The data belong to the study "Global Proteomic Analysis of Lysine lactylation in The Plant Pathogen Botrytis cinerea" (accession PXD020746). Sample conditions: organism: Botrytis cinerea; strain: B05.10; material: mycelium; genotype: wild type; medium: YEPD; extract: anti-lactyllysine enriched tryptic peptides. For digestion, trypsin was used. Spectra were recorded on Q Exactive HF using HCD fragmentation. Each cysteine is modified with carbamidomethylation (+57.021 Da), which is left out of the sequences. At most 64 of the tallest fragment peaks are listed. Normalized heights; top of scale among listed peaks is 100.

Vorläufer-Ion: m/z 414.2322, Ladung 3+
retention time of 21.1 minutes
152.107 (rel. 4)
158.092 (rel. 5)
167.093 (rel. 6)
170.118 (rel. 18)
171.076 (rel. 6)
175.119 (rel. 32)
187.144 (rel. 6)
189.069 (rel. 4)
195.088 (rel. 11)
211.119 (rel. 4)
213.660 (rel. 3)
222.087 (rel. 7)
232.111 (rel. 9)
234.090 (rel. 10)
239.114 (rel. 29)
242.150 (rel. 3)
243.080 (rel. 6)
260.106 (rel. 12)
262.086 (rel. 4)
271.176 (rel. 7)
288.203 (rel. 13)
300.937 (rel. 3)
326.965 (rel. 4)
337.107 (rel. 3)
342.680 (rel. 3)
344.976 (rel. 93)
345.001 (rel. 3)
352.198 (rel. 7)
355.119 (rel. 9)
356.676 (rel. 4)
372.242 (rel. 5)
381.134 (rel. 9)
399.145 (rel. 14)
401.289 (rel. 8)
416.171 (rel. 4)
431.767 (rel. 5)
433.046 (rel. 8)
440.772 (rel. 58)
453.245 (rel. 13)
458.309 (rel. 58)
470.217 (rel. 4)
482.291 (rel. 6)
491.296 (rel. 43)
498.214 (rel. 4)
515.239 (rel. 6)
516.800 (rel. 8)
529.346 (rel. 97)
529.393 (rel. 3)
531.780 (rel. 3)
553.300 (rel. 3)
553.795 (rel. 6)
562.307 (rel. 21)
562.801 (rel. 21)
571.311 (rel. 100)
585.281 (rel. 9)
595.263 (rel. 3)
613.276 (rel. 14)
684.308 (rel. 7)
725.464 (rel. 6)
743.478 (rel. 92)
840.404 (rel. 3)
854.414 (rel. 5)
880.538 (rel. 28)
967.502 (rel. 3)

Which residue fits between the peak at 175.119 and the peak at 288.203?
The two peaks differ by 113.084; this matches leucine or isoleucine (L/I), residue mass 113.084.

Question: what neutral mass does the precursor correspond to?
Neutral mass = 3 × (m/z − 1.00728) = 1239.675 Da.

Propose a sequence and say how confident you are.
{"VCTHK[hydroxyisobutyryl]AGLIR": "probable"}

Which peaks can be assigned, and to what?
158.092 y(1)-NH3, 175.119 y(1), 211.119 internal-TH-CO, 232.111 a(2), 234.090 internal-CT-CO, 239.114 internal-TH, 242.150 internal-AGL, 260.106 b(2), 262.086 internal-CT, 271.176 y(2)-NH3, 288.203 y(2), 352.198 internal-HK[hydroxyisobutyryl], 356.676 b(5)²⁺, 372.242 y(6)²⁺, 381.134 internal-CTH-H2O, 399.145 internal-CTH, 401.289 y(3), 440.772 y(7)²⁺, 453.245 internal-THK[hydroxyisobutyryl], 458.309 y(4), 470.217 a(4), 482.291 y(8)-H2O²⁺, 491.296 y(8)²⁺, 498.214 b(4), 529.346 y(5), 562.307 y(9)-H2O²⁺, 562.801 y(9)-NH3²⁺, 571.311 y(9)²⁺, 613.276 internal-CTHK[hydroxyisobutyryl], 743.478 y(6), 840.404 b(7), 880.538 y(7)

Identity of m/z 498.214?
The identity of the m/z 498.214 peak is b(4): the first 4 residues (VCTH), charge 1+.